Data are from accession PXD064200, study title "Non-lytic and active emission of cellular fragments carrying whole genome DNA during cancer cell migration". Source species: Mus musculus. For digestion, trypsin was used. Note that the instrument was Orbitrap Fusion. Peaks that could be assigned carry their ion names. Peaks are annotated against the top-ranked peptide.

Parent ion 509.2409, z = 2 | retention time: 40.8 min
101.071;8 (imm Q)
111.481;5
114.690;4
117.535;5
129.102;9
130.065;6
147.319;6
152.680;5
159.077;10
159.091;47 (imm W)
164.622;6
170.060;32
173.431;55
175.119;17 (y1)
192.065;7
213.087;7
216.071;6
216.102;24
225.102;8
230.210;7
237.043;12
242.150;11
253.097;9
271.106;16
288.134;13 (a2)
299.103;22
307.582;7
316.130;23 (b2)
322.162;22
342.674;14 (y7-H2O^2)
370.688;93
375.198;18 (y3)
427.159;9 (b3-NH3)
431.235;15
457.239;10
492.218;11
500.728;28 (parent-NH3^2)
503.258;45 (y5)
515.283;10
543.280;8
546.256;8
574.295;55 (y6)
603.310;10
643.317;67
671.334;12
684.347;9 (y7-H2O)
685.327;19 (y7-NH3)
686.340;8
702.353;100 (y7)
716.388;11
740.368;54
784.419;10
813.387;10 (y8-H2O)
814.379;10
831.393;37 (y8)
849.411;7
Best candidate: WEQAGAAER (prob. 99%)
PTMs: none; Monoisotopic mass: 1016.4676 Da; Explained intensity: 41%; Cleavages seen: 6 of 8; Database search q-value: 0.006; Residues whose order the peaks leave open: G5-A6, A7-E8